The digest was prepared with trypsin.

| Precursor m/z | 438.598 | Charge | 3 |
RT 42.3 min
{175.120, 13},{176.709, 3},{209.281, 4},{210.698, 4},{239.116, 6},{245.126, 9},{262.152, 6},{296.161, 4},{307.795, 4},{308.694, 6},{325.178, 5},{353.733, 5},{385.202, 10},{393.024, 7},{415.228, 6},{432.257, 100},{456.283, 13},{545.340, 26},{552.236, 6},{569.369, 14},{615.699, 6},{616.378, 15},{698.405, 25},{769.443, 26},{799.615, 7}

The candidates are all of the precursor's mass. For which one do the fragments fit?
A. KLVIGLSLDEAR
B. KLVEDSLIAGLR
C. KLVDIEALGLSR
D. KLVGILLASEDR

(C)

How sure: 99%
Peaks accounted for:
y1: 175.120
y2-NH3: 245.126
y2: 262.152
y6²⁺: 308.694
y4-NH3: 415.228
y4: 432.257
b4: 456.283
y5: 545.340
b5: 569.369
y6: 616.378
b6: 698.405
b7: 769.443